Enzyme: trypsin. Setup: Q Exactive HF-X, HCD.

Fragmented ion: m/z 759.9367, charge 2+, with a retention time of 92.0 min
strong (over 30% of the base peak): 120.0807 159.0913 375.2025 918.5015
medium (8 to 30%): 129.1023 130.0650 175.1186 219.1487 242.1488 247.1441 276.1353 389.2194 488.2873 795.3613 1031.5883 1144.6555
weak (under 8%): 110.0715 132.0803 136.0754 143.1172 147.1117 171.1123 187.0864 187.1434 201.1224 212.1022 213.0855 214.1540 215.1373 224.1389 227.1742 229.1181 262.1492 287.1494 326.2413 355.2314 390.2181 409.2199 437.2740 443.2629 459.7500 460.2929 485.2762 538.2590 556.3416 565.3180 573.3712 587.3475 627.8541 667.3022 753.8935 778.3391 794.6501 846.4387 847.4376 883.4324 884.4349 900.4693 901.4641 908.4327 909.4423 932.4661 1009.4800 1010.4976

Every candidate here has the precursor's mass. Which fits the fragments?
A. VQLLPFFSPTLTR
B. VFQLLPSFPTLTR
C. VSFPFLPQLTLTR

B, i.e. VFQLLPSFPTLTR. A count of matched b and y ions gives 2 for A, 9 for B and 1 for C.

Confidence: 0.99
Interpreted peaks: 918.5015 y8, 375.2025 b3, 120.0807 immonium F, 488.2873 b4, 1031.5883 y9, 276.1353 FQ internal, 247.1441 b2, 175.1186 y1, 389.2194 FQL internal, 219.1487 a2, 242.1488 QL internal, 1144.6555 y10, 227.1742 LL internal, 187.1434 TL-CO internal, 355.2314 QLL internal, 214.1540 QL-CO internal, 901.4641 y8-NH3, 215.1373 TL internal, 587.3475 y5, 459.7500 y8++, 460.2929 a4, 627.8541 y11-H2O++
Probably mixed in: QWTDKQLPNKAVEVAWETLQEEFSR, charge 4, m/z 758.89; its peaks: 262.1492 y2, 409.2199 y3, 538.2590 y4, 667.3022 y5, 795.3613 y6